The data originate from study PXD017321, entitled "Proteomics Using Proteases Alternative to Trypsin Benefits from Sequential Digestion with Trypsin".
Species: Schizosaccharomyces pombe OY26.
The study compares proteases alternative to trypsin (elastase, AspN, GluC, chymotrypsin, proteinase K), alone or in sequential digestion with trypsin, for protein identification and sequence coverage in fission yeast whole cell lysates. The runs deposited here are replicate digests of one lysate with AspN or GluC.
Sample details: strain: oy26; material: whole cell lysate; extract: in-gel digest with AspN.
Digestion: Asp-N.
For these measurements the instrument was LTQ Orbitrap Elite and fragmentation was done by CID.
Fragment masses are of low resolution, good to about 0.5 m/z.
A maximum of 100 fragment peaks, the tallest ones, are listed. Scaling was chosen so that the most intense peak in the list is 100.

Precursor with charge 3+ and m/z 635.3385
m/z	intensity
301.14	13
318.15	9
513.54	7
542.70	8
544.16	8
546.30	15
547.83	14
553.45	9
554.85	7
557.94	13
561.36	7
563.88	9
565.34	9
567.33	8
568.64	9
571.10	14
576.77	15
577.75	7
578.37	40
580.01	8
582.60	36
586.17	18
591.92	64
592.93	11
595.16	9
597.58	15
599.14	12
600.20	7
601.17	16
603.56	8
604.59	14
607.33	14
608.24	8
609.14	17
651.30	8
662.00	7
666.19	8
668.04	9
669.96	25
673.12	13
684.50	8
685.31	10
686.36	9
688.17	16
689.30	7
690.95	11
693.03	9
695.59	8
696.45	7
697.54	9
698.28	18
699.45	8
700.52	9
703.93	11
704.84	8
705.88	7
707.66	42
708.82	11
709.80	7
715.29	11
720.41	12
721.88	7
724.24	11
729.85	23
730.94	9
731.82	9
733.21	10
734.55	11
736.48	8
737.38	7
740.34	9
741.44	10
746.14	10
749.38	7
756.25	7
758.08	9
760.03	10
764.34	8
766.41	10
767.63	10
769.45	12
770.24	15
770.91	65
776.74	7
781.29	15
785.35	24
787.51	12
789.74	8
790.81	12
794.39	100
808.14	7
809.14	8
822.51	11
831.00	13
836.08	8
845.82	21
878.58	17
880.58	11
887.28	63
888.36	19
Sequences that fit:
* DKETVDKAVKETIEWL - 0.99
PTMs: none | Molecular formula: C85H138N20O29 | Theoretical neutral mass: 1902.9939 Da | Precursor mass error: -0.1 ppm | Explained intensity: 23% | Bonds covered: 7 of 15 | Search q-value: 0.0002 | From protein: Probable heat shock protein ssa2 (ssa2, O59855) | Location: 564-579
Fragment annotation:
- 794.39: b14++
- 591.92: b15+++
- 887.28: b15++ or b8
- 609.14: y10++
- 688.17: b6
- 673.12: b12++
- 831.00: y14++
- 557.94: b10++
- 766.41: y13++
- 318.15: y2
- 689.30: b6 iso1